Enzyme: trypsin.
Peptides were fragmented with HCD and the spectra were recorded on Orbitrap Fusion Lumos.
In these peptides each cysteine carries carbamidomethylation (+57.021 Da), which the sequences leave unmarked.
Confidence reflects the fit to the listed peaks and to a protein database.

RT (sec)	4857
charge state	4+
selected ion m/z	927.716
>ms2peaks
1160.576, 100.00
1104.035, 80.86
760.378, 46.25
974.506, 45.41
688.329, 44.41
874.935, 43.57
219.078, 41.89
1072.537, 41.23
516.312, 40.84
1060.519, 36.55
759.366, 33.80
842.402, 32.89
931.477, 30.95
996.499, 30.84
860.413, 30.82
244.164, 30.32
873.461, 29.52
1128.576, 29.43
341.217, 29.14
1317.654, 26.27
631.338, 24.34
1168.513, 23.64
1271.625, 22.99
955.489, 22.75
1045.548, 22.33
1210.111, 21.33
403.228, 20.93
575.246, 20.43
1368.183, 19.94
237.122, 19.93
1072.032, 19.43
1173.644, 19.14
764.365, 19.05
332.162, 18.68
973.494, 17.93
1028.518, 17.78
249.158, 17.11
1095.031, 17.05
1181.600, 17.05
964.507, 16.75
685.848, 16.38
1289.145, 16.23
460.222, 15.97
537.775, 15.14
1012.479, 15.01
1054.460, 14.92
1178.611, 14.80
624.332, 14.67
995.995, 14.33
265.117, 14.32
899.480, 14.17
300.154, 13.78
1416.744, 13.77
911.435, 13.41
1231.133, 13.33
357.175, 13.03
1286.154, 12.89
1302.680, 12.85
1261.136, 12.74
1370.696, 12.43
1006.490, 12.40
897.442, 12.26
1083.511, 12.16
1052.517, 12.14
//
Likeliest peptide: AM(ox)LQDIATLTGGTVISEEIGM(ox)ELEKATLEDLGQAK - almost certain, 99%
Molecular formula: C157H267N39O59S2
Monoisotopic mass: 3706.8533 Da
Share of listed intensity explained: 76%
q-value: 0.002
Neutral mass: 3706.835 Da
Peaks accounted for:
403.228	y4
516.312	y5
631.338	y6
760.378	y7
873.461	y8
974.506	y9
1045.548	y10
1173.644	y11
1302.680	y12
874.935	y16++
931.477	y17++
995.995	y18++
1060.519	y19++
1104.035	y20++
1160.576	y21++
1210.111	y22++
1289.145	y24++
1317.654	y25++
1368.183	y26++
219.078	b2
332.162	b3
460.222	b4
575.246	b5
688.329	b6
759.366	b7
860.413	b8
973.494	b9
1028.518	y10-NH3
899.480	y17-CH4SO++
1072.032	y20-CH4SO++
1095.031	y20-H2O++
1128.576	y21-CH4SO++
624.332	b6-CH4SO
842.402	b8-H2O
955.489	b9-H2O
1271.625	b13-H2O
1370.696	b14-H2O
300.154	int(DIA)
357.175	int(LQD)
996.499	y18++ isotope
1072.537	y20-CH4SO++ isotope